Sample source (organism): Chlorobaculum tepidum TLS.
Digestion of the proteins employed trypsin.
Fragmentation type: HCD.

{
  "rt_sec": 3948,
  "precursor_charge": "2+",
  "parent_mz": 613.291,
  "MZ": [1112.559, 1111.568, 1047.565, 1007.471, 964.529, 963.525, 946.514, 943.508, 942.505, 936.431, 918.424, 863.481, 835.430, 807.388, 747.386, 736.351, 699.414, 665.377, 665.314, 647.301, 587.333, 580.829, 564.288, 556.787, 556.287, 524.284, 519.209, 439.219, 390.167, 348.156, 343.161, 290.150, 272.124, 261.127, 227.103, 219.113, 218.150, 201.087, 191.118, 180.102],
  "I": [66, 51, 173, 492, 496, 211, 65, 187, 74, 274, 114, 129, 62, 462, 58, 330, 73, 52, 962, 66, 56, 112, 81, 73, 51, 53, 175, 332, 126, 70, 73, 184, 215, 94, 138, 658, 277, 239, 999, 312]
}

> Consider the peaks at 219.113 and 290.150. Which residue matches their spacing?
Peak-to-peak difference 71.037; matches alanine (A), residue mass 71.037.

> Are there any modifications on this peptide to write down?
No modifications to list.

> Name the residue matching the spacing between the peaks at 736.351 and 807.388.
Taking the difference yields 71.037, in agreement with alanine (A), residue mass 71.037.

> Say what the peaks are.
439.219 -> y3; 665.314 -> y5; 736.351 -> y6; 807.388 -> y7; 936.431 -> y8; 1007.471 -> y9; 219.113 -> b2; 290.150 -> b3; 647.301 -> y5-H2O; 918.424 -> y8-H2O; 191.118 -> a2; 201.087 -> int(AE); 227.103 -> int(PE); 272.124 -> int(AEA); 343.161 -> int(AEAA); 348.156 -> int(FAE); 390.167 -> int(PEY); 519.209 -> int(PEYE)

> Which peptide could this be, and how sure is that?
* AFAEAAPEYEK - high

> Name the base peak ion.
The m/z 191.118 peak is a2, meaning the first 2 residues (AF), charge 1+, minus CO.

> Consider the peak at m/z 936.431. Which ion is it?
That peak, m/z 936.431, is y8: the last 8 residues (EAAPEYEK), charge 1+.

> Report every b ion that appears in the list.
b2 and b3.

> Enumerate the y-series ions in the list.
y3, y5, y6, y7, y8 and y9.